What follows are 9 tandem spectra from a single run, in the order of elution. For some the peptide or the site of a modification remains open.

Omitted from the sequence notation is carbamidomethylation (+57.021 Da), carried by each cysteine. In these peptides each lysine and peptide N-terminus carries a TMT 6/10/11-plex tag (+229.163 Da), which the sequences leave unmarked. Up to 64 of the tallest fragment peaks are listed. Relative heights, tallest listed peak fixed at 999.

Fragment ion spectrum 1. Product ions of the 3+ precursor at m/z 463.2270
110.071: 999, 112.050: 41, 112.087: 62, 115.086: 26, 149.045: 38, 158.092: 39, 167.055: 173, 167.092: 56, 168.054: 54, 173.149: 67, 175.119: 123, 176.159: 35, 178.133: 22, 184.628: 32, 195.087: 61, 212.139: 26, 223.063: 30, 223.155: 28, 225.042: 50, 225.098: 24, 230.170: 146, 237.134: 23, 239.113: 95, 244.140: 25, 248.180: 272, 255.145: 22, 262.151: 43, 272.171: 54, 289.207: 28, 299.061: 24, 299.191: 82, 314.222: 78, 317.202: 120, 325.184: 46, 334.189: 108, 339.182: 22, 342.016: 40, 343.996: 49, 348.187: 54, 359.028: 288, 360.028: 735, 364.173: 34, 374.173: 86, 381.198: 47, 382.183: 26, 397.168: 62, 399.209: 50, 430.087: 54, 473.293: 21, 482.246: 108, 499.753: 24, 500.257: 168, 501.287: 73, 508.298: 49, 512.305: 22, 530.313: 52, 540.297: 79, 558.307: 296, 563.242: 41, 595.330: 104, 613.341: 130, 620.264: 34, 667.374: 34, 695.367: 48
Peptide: SPSGHLT[Phospho]HSR
Confidence in the match: toss-up
Not ruled out: S[Phospho]PSGHLTHSR (toss-up)
Interpreted peaks, assuming the first:
* 110.071 = Imm-H
* 558.307 = b4
* 230.170 = whole tag
* 175.119 = y1
* 317.202 = b1
* 482.246 = y4-H3PO4
* 595.330 = y5-H3PO4
* 540.297 = b4-H2O
* 501.287 = b3
* 112.087 = Imm-R-NH3
* 348.187 = b5²⁺
* 530.313 = a4
* 399.209 = y3
* 695.367 = b5
* 381.198 = y3-H2O
* 262.151 = y2
* 158.092 = y1-NH3
* 667.374 = a5
* 289.207 = a1
* 382.183 = y3-NH3
* 244.140 = y2-H2O
* 339.182 = b5-H2O²⁺
* 473.293 = a3

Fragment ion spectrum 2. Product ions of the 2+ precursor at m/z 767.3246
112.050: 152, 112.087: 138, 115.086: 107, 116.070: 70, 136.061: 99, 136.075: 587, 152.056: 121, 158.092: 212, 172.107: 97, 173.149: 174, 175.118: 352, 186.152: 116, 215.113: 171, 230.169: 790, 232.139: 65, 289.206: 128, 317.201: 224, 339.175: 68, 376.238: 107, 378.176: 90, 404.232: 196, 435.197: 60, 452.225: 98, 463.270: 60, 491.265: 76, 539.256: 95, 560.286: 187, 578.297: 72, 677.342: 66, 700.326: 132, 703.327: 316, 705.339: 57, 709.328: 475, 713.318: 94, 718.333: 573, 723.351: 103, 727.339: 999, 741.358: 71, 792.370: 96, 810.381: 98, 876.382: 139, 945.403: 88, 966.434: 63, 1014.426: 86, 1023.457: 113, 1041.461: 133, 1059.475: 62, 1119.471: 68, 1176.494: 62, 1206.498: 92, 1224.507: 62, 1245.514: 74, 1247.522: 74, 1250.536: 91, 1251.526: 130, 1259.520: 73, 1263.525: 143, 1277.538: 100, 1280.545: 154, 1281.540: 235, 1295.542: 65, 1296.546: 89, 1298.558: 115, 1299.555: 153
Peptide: SSSS[Phospho]YSSSGYGR
Confidence in the match: likely
Not ruled out: SSSSYS[Phospho]SSGYGR (long shot); SSSSYSS[Phospho]SGYGR (long shot)
Interpreted peaks, assuming the first:
* 230.169 = whole tag
* 136.075 = Imm-Y
* 718.333 = p-H3PO4²⁺
* 175.118 = y1
* 317.201 = b1
* 158.092 = y1-NH3
* 404.232 = b2
* 560.286 = b4-H3PO4
* 215.113 = y2-NH3
* 876.382 = y8
* 112.087 = Imm-R-NH3
* 1041.461 = b9-H3PO4
* 289.206 = a1
* 376.238 = a2
* 723.351 = b5-H3PO4
* 810.381 = b6-H3PO4
* 452.225 = y4
* 539.256 = y5
* 713.318 = y7
* 378.176 = y3-NH3
* 945.403 = y9-H3PO4
* 491.265 = b3
* 1119.471 = y11-H3PO4
* 232.139 = y2
* 463.270 = a3
* 435.197 = y4-NH3

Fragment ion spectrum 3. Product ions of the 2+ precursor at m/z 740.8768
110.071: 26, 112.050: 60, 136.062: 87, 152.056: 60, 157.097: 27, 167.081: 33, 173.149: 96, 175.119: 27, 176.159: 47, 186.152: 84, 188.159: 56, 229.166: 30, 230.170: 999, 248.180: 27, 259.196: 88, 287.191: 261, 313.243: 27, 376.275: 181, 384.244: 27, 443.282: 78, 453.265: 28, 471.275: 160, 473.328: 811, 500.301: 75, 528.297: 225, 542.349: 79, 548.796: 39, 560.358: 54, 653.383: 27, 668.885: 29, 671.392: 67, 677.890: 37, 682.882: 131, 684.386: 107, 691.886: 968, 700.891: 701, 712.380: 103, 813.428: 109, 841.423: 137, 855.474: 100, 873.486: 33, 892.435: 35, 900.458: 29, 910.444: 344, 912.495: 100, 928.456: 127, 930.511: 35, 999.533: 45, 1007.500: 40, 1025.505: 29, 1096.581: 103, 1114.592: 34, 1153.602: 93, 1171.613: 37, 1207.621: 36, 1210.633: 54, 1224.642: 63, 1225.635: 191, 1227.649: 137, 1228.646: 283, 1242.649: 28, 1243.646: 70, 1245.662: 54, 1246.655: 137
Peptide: GPSGPSES[Phospho]PK
Confidence in the match: near certain
Interpreted peaks:
* 230.170 = whole tag
* 691.886 = p-H3PO4²⁺
* 473.328 = y2
* 910.444 = b8-H3PO4
* 287.191 = b1
* 528.297 = b4
* 376.275 = y1
* 471.275 = b3
* 841.423 = b7
* 813.428 = a7
* 684.386 = a6
* 712.380 = b6
* 1096.581 = y9-H3PO4
* 855.474 = y6-H3PO4
* 912.495 = y7-H3PO4
* 259.196 = a1
* 542.349 = y3-H3PO4
* 443.282 = a3
* 500.301 = a4
* 671.392 = y4-H3PO4
* 999.533 = y8-H3PO4
* 1007.500 = b9-H3PO4
* 548.796 = y9-H3PO4²⁺
* 453.265 = b3-H2O
* 384.244 = b2

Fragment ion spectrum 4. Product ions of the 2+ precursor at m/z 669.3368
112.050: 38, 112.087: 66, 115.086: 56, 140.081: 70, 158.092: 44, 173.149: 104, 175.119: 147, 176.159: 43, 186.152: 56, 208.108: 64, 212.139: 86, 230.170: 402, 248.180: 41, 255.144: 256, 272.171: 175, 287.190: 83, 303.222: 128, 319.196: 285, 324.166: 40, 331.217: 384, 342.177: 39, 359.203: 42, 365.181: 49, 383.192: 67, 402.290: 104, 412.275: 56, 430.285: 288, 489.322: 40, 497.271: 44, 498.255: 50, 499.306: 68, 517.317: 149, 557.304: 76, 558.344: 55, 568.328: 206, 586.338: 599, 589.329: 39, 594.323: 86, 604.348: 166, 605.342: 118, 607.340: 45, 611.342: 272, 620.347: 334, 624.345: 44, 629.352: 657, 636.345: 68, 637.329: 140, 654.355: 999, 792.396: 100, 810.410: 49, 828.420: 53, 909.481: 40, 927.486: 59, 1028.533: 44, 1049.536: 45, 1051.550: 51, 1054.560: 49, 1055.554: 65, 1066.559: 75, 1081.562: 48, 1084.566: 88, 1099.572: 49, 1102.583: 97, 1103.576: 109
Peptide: TVSS[Phospho]PPTSPR
Confidence in the match: near certain
Interpreted peaks:
* 654.355 = y6
* 586.338 = b4-H3PO4
* 230.170 = whole tag
* 331.217 = b1
* 620.347 = p-H3PO4²⁺
* 430.285 = b2
* 255.144 = y2-NH3
* 272.171 = y2
* 517.317 = b3
* 175.119 = y1
* 637.329 = y6-NH3
* 303.222 = a1
* 402.290 = a2
* 557.304 = y5
* 499.306 = b3-H2O
* 636.345 = y6-H2O
* 383.192 = internal-PPTS
* 112.087 = Imm-R-NH3
* 412.275 = b2-H2O
* 810.410 = y8-H3PO4
* 158.092 = y1-NH3
* 359.203 = y3
* 489.322 = a3
* 909.481 = y9-H3PO4
* 342.177 = y3-NH3

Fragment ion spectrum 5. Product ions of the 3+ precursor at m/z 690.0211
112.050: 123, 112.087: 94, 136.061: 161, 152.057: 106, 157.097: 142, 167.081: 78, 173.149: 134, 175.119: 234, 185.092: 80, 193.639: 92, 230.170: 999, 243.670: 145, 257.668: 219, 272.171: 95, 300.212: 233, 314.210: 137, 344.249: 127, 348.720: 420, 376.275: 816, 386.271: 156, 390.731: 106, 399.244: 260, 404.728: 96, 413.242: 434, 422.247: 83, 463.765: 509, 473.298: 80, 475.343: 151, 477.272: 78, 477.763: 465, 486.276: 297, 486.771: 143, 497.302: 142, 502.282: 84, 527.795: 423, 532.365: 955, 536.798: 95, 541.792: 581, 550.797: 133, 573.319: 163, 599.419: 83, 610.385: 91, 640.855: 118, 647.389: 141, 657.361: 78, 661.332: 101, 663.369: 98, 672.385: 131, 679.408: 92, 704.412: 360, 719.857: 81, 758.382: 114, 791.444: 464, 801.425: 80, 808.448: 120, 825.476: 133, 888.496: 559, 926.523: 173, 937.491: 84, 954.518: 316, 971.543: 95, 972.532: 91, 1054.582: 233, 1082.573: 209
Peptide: RQLSEEQPS[Phospho]GN[Deamidated]GVK
Confidence in the match: very likely
Interpreted peaks:
* 230.170 = whole tag
* 532.365 = y3
* 376.275 = y1
* 541.792 = b7-H2O²⁺
* 477.763 = b6-H2O²⁺
* 413.242 = b5-H2O²⁺
* 348.720 = b4-H2O²⁺
* 704.412 = y5
* 954.518 = b6-H2O
* 257.668 = b2²⁺
* 1082.573 = b7-H2O
* 386.271 = b1
* 475.343 = y2
* 486.771 = b6²⁺
* 157.097 = internal-GV
* 497.302 = b2-NH3
* 647.389 = y4
* 314.210 = b3²⁺
* 825.476 = b5-H2O
* 550.797 = b7²⁺
* 112.087 = Imm-R-NH3
* 193.639 = b1²⁺
* 610.385 = b3-NH3
* 972.532 = b6
* 422.247 = b5²⁺
* 599.419 = a3
* 719.857 = b11-H3PO4²⁺
* 657.361 = p-H3PO4³⁺

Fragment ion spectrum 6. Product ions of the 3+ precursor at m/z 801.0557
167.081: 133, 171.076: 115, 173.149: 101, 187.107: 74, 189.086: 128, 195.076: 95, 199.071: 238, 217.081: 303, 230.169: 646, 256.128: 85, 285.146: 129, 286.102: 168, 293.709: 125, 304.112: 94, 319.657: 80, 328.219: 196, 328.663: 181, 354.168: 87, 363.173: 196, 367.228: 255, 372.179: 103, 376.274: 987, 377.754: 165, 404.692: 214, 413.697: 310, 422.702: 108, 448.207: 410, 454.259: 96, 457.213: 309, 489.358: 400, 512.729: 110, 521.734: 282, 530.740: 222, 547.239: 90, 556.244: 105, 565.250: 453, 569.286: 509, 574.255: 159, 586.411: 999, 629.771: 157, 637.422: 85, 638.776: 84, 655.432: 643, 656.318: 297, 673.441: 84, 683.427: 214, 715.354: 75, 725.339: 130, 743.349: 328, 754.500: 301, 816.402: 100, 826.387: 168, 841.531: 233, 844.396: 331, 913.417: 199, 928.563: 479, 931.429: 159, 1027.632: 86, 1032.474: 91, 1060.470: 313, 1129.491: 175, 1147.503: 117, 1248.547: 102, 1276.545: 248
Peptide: HSDSSTSESEVSSVS[Phospho]PLK
Confidence in the match: near certain
Interpreted peaks:
* 586.411 = y3
* 376.274 = y1
* 230.169 = whole tag
* 655.432 = y4-H3PO4
* 569.286 = b3
* 928.563 = y7-H3PO4
* 565.250 = b9-H2O²⁺
* 489.358 = y2
* 844.396 = b6
* 743.349 = b5
* 1060.470 = b8
* 413.697 = b6-H2O²⁺
* 457.213 = b7-H2O²⁺
* 217.081 = internal-SE
* 754.500 = y5-H3PO4
* 656.318 = b4
* 521.734 = b8-H2O²⁺
* 367.228 = b1
* 1276.545 = b10
* 199.071 = internal-SE-H2O
* 841.531 = y6-H3PO4
* 530.740 = b8²⁺
* 913.417 = b7-H2O
* 328.219 = y4-H3PO4²⁺
* 363.173 = b5-H2O²⁺
* 328.663 = b4²⁺
* 1129.491 = b9-H2O
* 826.387 = b6-H2O
* 286.102 = internal-SES-H2O
* 377.754 = y5-H3PO4²⁺
* 574.255 = b9²⁺
* 931.429 = b7
* 629.771 = b10-H2O²⁺
* 725.339 = b5-H2O
* 285.146 = b3²⁺
* 189.086 = internal-ST
* 293.709 = y3²⁺
* 1147.503 = b9
* 171.076 = internal-ST-H2O
* 422.702 = b6²⁺
* 372.179 = b5²⁺
* 1248.547 = a10
* 816.402 = a6
* 454.259 = b2
* 304.112 = internal-SES
* 1032.474 = a8
* 1027.632 = y8-H3PO4
* 638.776 = b10²⁺
* 319.657 = b4-H2O²⁺
* 715.354 = a5
* 187.107 = internal-VS

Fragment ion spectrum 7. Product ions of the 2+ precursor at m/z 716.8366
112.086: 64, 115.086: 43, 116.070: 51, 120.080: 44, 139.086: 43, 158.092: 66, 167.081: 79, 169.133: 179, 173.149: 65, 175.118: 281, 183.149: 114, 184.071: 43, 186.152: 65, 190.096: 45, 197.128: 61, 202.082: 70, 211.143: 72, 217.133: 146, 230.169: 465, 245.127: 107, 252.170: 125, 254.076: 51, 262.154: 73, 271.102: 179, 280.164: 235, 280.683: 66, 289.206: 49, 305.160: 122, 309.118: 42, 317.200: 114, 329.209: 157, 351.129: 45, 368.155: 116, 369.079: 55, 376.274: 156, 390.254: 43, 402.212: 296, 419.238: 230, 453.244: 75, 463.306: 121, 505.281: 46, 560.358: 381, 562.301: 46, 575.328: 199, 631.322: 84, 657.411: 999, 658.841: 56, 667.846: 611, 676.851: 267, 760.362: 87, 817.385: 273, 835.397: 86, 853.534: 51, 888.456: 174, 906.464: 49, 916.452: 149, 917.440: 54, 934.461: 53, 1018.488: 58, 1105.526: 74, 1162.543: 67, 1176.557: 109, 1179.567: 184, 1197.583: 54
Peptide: STSGS[Phospho]EGVPFR
Confidence in the match: near certain
Interpreted peaks:
* 667.846 = p-H3PO4²⁺
* 230.169 = whole tag
* 402.212 = y3-NH3
* 175.118 = y1
* 817.385 = b7-H3PO4
* 419.238 = y3
* 575.328 = y5
* 916.452 = b8-H3PO4
* 305.160 = y2-NH3
* 317.200 = b1
* 760.362 = b6-H3PO4
* 631.322 = b5-H3PO4
* 158.092 = y1-NH3
* 112.086 = Imm-R-NH3
* 1018.488 = y10-H3PO4
* 917.440 = y9-H3PO4
* 289.206 = a1
* 562.301 = b4
* 505.281 = b3
* 120.080 = Imm-F
* 390.254 = a2

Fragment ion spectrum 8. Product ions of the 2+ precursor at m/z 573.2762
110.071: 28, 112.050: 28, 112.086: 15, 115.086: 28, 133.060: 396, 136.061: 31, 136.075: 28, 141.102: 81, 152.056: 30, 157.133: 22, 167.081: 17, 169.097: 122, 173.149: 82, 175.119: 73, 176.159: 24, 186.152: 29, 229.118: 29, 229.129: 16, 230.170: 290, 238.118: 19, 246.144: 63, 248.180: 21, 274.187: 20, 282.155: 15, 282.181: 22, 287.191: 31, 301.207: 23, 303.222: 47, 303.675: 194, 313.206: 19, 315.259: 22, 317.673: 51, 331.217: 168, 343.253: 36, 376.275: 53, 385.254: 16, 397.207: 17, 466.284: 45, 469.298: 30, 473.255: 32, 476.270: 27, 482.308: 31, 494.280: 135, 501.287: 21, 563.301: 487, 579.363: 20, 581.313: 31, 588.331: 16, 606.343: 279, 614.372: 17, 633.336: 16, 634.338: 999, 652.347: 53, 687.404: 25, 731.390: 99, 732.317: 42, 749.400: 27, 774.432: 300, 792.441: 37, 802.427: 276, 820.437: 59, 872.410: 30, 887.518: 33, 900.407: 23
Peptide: TYS[Phospho]APAIN
Confidence in the match: near certain
Interpreted peaks:
* 634.338 = b4-H3PO4
* 563.301 = b3-H3PO4
* 133.060 = y1
* 230.170 = whole tag
* 802.427 = b6-H3PO4
* 331.217 = b1
* 494.280 = b2
* 169.097 = internal-AP
* 731.390 = b5-H3PO4
* 141.102 = internal-AP-CO
* 246.144 = y2
* 303.222 = a1
* 466.284 = a2
* 732.317 = b4
* 872.410 = a6
* 229.118 = y2-NH3
* 136.075 = Imm-Y
* 476.270 = b2-H2O
* 900.407 = b6
* 282.181 = internal-PAI
* 397.207 = y4-NH3

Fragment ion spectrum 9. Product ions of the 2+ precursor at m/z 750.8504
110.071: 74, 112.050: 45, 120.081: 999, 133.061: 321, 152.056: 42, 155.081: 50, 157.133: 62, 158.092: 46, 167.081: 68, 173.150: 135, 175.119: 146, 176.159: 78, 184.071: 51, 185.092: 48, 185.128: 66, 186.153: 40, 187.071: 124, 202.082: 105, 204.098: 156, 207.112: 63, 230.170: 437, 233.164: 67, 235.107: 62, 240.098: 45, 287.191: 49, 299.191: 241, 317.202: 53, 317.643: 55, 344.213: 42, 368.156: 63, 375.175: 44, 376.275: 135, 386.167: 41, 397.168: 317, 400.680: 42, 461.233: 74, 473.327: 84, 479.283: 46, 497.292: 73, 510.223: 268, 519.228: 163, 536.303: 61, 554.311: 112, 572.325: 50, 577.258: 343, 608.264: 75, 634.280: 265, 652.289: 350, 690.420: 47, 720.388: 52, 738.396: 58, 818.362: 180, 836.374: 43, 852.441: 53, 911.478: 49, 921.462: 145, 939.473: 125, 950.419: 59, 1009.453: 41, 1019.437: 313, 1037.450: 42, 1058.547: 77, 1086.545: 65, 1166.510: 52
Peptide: S[Phospho]PTGPSNSFLAN
Confidence in the match: near certain
Interpreted peaks:
* 120.081 = Imm-F
* 230.170 = whole tag
* 652.289 = b4
* 577.258 = b3-H2O
* 133.061 = y1
* 397.168 = b1
* 1019.437 = b8-H2O
* 634.280 = b4-H2O
* 818.362 = b6-H2O
* 204.098 = y2
* 939.473 = b8-H3PO4
* 187.071 = y2-NH3
* 554.311 = b4-H3PO4
* 202.082 = internal-SN
* 497.292 = b3-H3PO4
* 167.081 = internal-PS-H2O
* 185.128 = internal-LA
* 1086.545 = b9-H3PO4
* 207.112 = internal-SF-CO
* 157.133 = internal-LA-CO
* 235.107 = internal-SF
* 950.419 = b7
* 738.396 = b6-H3PO4
* 852.441 = b7-H3PO4
* 1166.510 = b9-H2O
* 184.071 = internal-SN-H2O
* 155.081 = internal-GP
* 185.092 = internal-PS
* 836.374 = b6
* 1037.450 = b8
* 386.167 = internal-PSNS
* 1009.453 = a8

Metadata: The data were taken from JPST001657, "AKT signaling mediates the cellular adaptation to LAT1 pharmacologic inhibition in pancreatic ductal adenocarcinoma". The sample analysed here came from Homo sapiens. The study asks how pancreatic cancer cells adapt to pharmacologic inhibition of the amino acid transporter LAT1. MIA PaCa-2 cells were treated with the LAT1 inhibitor JPH203, and a second experiment combined it with the AKT inhibitor MK-2206. Each experiment is one TMT-multiplexed set: the phosphoproteomics set was enriched by IMAC and run as several fractions, and the combination set was run as two runs. Enzymatic digestion was performed using trypsin. Data acquired on Q Exactive.